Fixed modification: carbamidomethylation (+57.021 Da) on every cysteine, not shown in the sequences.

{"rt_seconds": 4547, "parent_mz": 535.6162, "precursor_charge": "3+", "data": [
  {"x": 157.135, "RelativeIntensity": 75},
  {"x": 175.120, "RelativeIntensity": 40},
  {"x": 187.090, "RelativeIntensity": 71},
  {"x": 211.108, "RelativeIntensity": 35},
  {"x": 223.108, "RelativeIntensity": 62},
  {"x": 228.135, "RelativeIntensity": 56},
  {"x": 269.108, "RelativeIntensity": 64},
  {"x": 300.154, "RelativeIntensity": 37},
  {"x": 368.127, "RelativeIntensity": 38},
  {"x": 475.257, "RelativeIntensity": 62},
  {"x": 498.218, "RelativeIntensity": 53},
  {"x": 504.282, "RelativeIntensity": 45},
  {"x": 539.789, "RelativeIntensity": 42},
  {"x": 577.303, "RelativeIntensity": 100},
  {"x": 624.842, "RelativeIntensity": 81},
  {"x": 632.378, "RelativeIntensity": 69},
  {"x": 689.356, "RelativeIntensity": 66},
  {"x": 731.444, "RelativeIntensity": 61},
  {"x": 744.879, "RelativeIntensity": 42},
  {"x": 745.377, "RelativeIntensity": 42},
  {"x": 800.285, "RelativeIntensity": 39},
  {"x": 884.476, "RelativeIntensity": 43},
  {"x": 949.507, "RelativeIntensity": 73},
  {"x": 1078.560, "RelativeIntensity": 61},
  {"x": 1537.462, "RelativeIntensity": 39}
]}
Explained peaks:
175.120: y1
504.282: y4
632.378: y5
731.444: y6
949.507: y8
475.257: y8^2
1078.560: y9
539.789: y9^2
624.842: y11^2
689.356: y12^2
228.135: b2
744.879: y13-NH3^2
211.108: b2-NH3
300.154: internal EAV
745.377: y13-NH3^2 iso1
Candidate peptides:
1. VQEAVESMVKSLER [near certain]
Precursor error: +1.8 ppm
Explained intensity: 58%
Backbone bonds with an ion: 8 of 13
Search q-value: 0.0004
Source protein: Protein FAM136A (FAM136A, Q96C01)
Location: 9-22
Species: Homo sapiens
Neutral mass: 1603.827 Da
Residues the ladder does not order: V1-Q2, A4-V5, S7-M8, S11-E13

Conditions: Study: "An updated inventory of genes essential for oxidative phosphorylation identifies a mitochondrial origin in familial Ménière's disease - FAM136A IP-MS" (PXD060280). This one is from Homo sapiens. Proteolysis: trypsin. Instrument: Orbitrap Exploris 480; fragmentation: HCD.